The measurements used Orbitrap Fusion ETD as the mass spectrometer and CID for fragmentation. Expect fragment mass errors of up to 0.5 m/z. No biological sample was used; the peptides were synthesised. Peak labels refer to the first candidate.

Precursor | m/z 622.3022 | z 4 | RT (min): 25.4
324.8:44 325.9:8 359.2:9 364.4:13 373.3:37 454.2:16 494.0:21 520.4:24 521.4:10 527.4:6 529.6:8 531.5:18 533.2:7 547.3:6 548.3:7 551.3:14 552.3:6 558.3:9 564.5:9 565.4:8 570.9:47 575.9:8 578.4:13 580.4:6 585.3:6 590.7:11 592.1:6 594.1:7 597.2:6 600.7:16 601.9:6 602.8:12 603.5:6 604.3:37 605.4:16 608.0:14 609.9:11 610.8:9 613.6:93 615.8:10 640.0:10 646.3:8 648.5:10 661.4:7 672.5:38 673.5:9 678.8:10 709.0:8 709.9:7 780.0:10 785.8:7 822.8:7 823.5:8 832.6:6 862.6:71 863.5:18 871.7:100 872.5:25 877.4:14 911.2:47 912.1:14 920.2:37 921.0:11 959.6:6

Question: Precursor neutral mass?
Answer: 2485.180 Da, found by subtracting 1.00728 from the m/z and multiplying the difference by 4.

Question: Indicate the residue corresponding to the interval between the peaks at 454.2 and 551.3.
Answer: The peaks are 97.1 apart, matching proline (P) with residue mass 97.1.

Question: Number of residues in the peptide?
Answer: 22 amino acid residues.

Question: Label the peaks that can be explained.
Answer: 324.8 -> b6++ | 373.3 -> b7++ | 454.2 -> b4+ | 533.2 -> b5-H2O+ | 547.3 -> y5+ | 551.3 -> b5+ | 552.3 -> b5+ 13C | 570.9 -> b15+++ | 600.7 -> b11++ | 646.3 -> y17+++ | 648.5 -> b6+ | 661.4 -> y6+ | 871.7 -> y15++ | 877.4 -> y8+ | 920.2 -> y16++

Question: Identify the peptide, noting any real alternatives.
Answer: MGHQPPPPTQQHC[Carbamidomethyl]ITDNSLSLK 0.99

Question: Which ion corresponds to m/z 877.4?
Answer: The peak at m/z 877.4 is the ion y8+, which here means the last 8 residues (TDNSLSLK), charge 1+.

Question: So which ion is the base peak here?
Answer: The identity of the m/z 871.7 peak is y15++: the last 15 residues (PTQQHCITDNSLSLK), charge 2+.

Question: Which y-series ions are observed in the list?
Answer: y5, y6, y8, y15, y16 and y17.